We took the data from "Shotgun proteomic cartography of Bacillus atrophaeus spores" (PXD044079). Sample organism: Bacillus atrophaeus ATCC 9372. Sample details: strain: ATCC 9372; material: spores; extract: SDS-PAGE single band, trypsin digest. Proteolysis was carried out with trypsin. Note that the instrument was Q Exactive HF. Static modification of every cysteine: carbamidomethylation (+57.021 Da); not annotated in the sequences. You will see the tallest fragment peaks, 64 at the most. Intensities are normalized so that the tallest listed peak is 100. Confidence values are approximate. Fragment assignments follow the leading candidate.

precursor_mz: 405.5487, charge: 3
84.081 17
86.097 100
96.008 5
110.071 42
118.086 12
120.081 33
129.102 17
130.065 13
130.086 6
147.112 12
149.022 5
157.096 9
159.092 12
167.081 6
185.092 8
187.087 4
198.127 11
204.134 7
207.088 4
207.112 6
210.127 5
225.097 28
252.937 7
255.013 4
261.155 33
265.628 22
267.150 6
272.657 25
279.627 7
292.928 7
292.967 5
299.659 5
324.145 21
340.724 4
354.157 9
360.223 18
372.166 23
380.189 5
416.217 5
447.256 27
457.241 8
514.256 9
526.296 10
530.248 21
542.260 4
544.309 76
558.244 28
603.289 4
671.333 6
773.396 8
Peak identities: 84.081: immonium K-NH3, 86.097: immonium L/I, 110.071: immonium H, 120.081: immonium F, 129.102: y1-H2O, 130.086: y1-NH3, 147.112: y1, 157.096: VG internal, 159.092: immonium W, 167.081: PS-H2O internal, 185.092: PS internal, 204.134: y2, 207.088: b2-H2O, 225.097: b2, 261.155: y3, 272.657: y6^2, 279.627: b4^2, 354.157: b3-H2O, 360.223: y4, 372.166: b3, 447.256: y5, 526.296: y6-H2O, 530.248: a4, 544.309: y6, 558.244: b4, 671.333: b5
Likeliest peptide: HSFWIPSVGGK
Match confidence: 99%
Molecular formula: C58H83N15O14
Calculated monoisotopic mass: 1213.6244 Da
Error: -0.1 ppm
Intensity explained: 76%
Protein: Cytochrome c oxidase subunit 2 (BATR1942_05220, A0ABM5LVZ4)
Residues: 176-186
Species: Bacillus atrophaeus
Precursor neutral mass: 1213.624 Da
Residues whose order the peaks leave open: H1-S2